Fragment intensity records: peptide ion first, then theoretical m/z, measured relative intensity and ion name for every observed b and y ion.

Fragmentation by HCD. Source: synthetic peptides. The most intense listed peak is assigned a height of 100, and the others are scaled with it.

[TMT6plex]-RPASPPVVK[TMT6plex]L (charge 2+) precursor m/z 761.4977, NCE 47
"369.727","5" = b(5)++
"386.271","100" = b(1)
"392.778","2" = y(5)++
"418.253","14" = b(6)++
"441.305","5" = y(6)++
"467.787","5" = b(7)++
"483.324","5" = b(2)
"489.360","43" = y(2)
"554.361","10" = b(3)
"588.428","31" = y(3)
"641.393","12" = b(4)
"687.497","5" = y(4)
"784.549","19" = y(5)
"881.602","26" = y(6)
"934.567","5" = b(7)
"968.634","5" = y(7)
"1033.636","5" = b(8)
"1136.724","5" = y(9)

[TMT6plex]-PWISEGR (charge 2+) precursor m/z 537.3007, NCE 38
"175.119","27" = y(1)
"232.140","100" = y(2)
"327.223","1" = b(1)
"361.183","4" = y(3)
"448.215","12" = y(4)
"513.302","36" = b(2)
"561.299","12" = y(5)
"626.386","30" = b(3)
"713.418","20" = b(4)
"747.378","12" = y(6)
"842.461","28" = b(5)

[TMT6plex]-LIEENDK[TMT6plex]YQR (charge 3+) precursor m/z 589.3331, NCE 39
"175.119","76" = y(1)
"303.178","7" = y(2)
"343.254","72" = b(1)
"412.253","100" = y(4)++
"456.338","42" = b(2)
"466.241","11" = y(3)
"469.766","7" = y(5)++
"526.788","25" = y(6)++
"585.381","43" = b(3)
"591.309","22" = y(7)++
"650.879","36" = b(7)++
"655.831","10" = y(8)++
"712.373","16" = y(9)++
"714.424","25" = b(4)
"732.411","15" = b(8)++
"796.440","43" = b(9)++
"823.499","7" = y(4)
"828.466","8" = b(5)
"943.493","30" = b(6)
"1052.569","5" = y(6)

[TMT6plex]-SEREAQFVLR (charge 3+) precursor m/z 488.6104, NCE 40
"175.119","100" = y(1)
"288.203","19" = y(2)
"301.677","15" = b(3)++
"317.202","13" = b(1)
"366.198","7" = b(4)++
"387.271","20" = y(3)
"401.716","10" = b(5)++
"446.245","23" = b(2)
"465.746","65" = b(6)++
"509.793","9" = y(8)++
"534.340","38" = y(4)
"539.280","49" = b(7)++
"574.315","3" = y(9)++
"588.814","18" = b(8)++
"662.398","19" = y(5)
"731.389","1" = b(4)
"733.436","24" = y(6)
"802.426","4" = b(5)
"862.478","18" = y(7)
"930.484","9" = b(6)
"1077.553","7" = b(7)
"1176.621","1" = b(8)

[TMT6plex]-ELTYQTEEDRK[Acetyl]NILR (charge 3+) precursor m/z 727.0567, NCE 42
"175.119","100" = y(1)
"288.203","15" = y(2)
"359.213","52" = b(1)
"401.287","8" = y(3)
"421.272","31" = y(6)++
"472.297","31" = b(2)
"478.785","11" = y(7)++
"515.330","10" = y(4)
"543.307","6" = y(8)++
"573.345","46" = b(3)
"658.352","2" = y(10)++
"685.436","12" = y(5)
"736.408","12" = b(4)
"747.867","2" = b(10)++
"803.913","2" = y(12)++
"832.920","2" = b(11)++
"841.537","2" = y(6)
"854.437","3" = y(13)++
"864.466","7" = b(5)
"889.942","8" = b(12)++
"910.979","3" = y(14)++
"946.484","2" = b(13)++
"965.514","2" = b(6)
"1003.026","1" = b(14)++
"1094.557","2" = b(7)
"1338.626","1" = b(9)

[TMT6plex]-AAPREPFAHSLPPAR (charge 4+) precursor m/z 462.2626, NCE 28
"175.119","10" = y(1)
"220.634","18" = y(4)++
"246.156","1" = y(2)
"301.207","2" = b(1)
"313.203","3" = b(4)++
"343.209","19" = y(3)
"372.244","4" = b(2)
"377.724","5" = b(5)++
"389.222","2" = y(7)++
"402.891","19" = b(9)+++
"431.902","24" = b(10)+++
"440.262","81" = y(4)
"469.596","2" = b(11)+++
"499.785","16" = b(7)++
"535.303","100" = b(8)++
"553.346","10" = y(5)
"603.833","18" = b(9)++
"640.378","19" = y(6)
"647.349","15" = b(10)++
"703.891","3" = b(11)++
"777.437","1" = y(7)
"998.562","1" = b(7)
"1069.599","3" = b(8)